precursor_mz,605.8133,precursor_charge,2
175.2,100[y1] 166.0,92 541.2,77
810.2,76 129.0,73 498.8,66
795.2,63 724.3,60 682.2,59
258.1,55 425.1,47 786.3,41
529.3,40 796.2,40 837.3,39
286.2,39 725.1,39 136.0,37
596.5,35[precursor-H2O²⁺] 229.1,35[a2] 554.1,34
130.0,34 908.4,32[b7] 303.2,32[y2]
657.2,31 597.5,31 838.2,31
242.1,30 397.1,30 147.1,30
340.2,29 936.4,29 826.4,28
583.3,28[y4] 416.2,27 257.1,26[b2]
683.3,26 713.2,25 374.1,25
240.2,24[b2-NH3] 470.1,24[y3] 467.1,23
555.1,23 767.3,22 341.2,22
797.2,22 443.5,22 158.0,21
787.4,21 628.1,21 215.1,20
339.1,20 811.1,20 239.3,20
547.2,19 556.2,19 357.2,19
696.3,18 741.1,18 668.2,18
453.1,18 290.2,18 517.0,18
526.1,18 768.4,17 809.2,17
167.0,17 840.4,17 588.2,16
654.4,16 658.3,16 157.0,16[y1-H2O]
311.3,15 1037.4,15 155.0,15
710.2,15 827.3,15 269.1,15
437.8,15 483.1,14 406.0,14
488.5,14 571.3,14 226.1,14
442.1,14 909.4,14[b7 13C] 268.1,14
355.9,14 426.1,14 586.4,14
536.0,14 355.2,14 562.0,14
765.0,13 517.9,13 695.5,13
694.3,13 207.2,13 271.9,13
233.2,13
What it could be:
#1 QKELELS[Phospho]KR (prob. 70%)

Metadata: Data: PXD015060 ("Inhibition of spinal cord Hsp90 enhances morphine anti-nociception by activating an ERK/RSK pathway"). The sample material stems from Mus musculus. Conditions of this sample: material: spinal cord lysate; extract: SDS-PAGE gel slice, in-gel trypsin digest. Instrument for these spectra: Orbitrap Fusion Lumos. Fragments were measured at unit resolution, so match them within 0.5 m/z.